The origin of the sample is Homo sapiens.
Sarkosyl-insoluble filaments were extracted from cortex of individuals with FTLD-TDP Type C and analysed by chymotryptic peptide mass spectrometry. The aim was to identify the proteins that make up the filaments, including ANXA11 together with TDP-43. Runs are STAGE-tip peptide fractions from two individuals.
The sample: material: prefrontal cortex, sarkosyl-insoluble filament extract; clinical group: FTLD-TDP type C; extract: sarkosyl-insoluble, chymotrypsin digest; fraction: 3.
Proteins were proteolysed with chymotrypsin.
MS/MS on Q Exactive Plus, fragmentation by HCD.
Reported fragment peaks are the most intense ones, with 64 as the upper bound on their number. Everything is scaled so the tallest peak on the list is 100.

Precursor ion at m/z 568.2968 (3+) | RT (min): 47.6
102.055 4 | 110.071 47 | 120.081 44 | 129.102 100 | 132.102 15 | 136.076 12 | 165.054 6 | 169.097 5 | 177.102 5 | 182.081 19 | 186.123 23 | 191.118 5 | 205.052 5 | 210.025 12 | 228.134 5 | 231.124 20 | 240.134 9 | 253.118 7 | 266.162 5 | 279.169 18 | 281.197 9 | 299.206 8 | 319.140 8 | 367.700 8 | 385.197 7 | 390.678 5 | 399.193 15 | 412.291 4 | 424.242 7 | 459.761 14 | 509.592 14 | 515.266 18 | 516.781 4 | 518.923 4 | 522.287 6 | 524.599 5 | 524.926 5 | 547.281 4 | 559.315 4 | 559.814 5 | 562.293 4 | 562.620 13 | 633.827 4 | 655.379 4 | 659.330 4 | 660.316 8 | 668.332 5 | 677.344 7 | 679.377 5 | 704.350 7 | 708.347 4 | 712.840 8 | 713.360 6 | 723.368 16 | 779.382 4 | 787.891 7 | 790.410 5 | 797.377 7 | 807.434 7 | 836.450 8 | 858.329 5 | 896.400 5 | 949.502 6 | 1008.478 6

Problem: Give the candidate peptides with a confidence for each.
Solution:
- KESDLSHVQNKSAFL	confident, 99%

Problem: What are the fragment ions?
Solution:
m/z 110.071: H immonium
m/z 120.081: F immonium
m/z 279.169: y2
m/z 723.368: y13(2+)
m/z 399.193: b7(2+)
m/z 132.102: y1
m/z 562.620: precursor-NH3(3+)
m/z 240.134: b2-H2O
m/z 660.316: b6
m/z 787.891: y14(2+)
m/z 797.377: b7
m/z 807.434: y7
m/z 677.344: b12(2+)
m/z 704.350: b13-NH3(2+)
m/z 522.287: y9(2+)
m/z 790.410: y7-NH3
m/z 390.678: b7-NH3(2+)
m/z 679.377: y6
m/z 668.332: b12-H2O(2+)
m/z 562.293: precursor-H2O(3+)
m/z 633.827: b11(2+)
m/z 102.055: E immonium

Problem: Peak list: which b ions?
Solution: b6, b7, b11 and b12.

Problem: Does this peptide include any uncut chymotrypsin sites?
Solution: 2 found, after L5 and F14.

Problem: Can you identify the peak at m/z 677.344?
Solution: The ion observed at m/z 677.344 is b12(2+). It represents the first 12 residues (KESDLSHVQNKS), charge 2+.